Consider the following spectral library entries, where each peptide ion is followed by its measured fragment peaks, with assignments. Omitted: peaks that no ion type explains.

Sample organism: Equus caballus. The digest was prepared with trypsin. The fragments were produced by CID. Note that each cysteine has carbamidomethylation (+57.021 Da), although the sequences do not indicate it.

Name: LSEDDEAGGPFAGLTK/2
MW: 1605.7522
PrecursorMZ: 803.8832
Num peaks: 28
86.096 100 imm(L/I)
102.055 44 imm(E)
129.101 32 y1-H2O
173.128 33 a2
183.109 12 b2-H2O
201.124 24 b2
217.082 21 internal SE
312.159 10 b3-H2O
330.166 12 b3
361.244 13 y3
418.264 55 y4
445.190 36 b4
489.304 52 y5
542.198 24 b5-H2O
560.215 50 b5
573.265 14 y12-NH3++
671.260 24 b6-H2O
703.822 32 y14++
733.418 28 y7
747.340 12 y15++
747.840 13 y15++ 13C
760.293 20 b7
799.305 15 b8-H2O
847.464 55 y9
918.495 25 y10
1047.541 20 y11
1162.560 17 y12
1277.597 31 y13
Assignment confidence: 99%